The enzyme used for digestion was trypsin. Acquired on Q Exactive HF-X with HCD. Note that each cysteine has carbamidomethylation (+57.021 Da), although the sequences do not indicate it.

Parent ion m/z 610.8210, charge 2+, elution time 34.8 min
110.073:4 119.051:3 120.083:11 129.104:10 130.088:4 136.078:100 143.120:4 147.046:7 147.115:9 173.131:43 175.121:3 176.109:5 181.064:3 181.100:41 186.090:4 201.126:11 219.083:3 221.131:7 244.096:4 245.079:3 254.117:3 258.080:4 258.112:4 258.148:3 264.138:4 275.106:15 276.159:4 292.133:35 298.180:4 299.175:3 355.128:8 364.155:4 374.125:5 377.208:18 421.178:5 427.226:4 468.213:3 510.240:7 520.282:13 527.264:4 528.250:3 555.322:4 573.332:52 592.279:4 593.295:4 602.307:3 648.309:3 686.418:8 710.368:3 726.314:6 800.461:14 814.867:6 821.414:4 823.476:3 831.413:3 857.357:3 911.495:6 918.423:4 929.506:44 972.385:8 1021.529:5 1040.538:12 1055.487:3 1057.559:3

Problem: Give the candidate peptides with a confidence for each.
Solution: YQENLPVTEK
How sure: 0.99

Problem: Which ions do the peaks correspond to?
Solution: 136.078 [imm(Y)], 573.332 [y5+], 929.506 [y8+], 173.131 [int. VT-CO], 292.133 [b2+], 377.208 [y3+], 275.106 [b2-NH3+], 800.461 [y7+], 520.282 [y9-H2O++], 1040.538 [y9-NH3+], 201.126 [int. VT], 129.104 [y1-H2O+], 147.115 [y1+], 686.418 [y6+], 911.495 [y8-H2O+], 421.178 [b3+], 244.096 [int. EN], 264.138 [a2+], 427.226 [int. PVTE], 276.159 [y2+], 130.088 [y1-NH3+], 258.112 [int. QE], 298.180 [int. PVT], 555.322 [y5-H2O+], 258.148 [y2-H2O+], 602.307 [precursor-NH3++], 648.309 [b5+], 1057.559 [y9+]
Likely also present: FTDMSEGYDR/2 at m/z 610.76, with 175.121 [y1+], 364.155 [b3+], 510.240 [y4+], 726.314 [y6+], 857.357 [y7+], 972.385 [y8+]